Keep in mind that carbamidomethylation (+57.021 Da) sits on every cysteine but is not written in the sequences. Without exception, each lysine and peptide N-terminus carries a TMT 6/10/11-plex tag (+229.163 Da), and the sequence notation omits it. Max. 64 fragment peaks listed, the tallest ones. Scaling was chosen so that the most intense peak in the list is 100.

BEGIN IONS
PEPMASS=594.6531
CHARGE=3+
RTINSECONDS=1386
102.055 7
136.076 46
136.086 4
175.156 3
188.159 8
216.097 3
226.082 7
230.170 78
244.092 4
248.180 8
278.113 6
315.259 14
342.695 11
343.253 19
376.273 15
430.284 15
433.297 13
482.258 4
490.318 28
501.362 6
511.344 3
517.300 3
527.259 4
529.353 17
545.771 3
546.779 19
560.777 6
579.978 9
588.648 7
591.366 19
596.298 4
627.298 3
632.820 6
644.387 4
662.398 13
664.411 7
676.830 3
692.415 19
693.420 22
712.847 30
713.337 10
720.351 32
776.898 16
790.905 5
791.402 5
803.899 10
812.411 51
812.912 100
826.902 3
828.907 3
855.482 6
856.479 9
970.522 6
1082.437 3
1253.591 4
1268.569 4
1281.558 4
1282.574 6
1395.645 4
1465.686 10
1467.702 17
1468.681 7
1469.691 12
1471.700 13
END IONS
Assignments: 376.273 is y1+ +K, 433.297 is y2+ +G, 490.318 is y3+ +G, 591.366 is y4+ +T, 662.398 is y5+ +A, 545.771 is y8++ +YNE(na), 1253.591 is y9+ +Y, 627.298 is y9++, 676.830 is y10++ +V, 720.351 is y11++ +S, 343.253 is b1+ +I, 430.284 is b2+ +S, 529.353 is b3+ +V, 692.415 is b4+ +Y, 855.482 is b5+ +Y, 644.387 is y5-H2O+, 511.344 is b3-H2O+, 315.259 is a1+, 501.362 is a3+, 588.648 is p-H2O+++, 216.097 is internal-TGG, 136.076 is Y immonium, 230.170 is cleaved tag
Proposed sequence: ISVYYNEATGGK plus a sodium ion in place of a proton (+21.982 Da), site not determined
Match confidence: fairly confident, 90%
From protein: Tubulin beta-7 chain (P09244)
Residues: 47-58
Species: Gallus gallus
Neutral mass: 1780.937 Da

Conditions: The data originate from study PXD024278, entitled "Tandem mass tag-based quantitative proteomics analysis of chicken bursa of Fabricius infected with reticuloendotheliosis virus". Source species: Gallus gallus. Recorded for this sample: strain: specific-pathogen-free chicken; material: bursa of Fabricius; fraction: 5. Digest: trypsin. Data were collected with HCD fragmentation on Q Exactive Plus.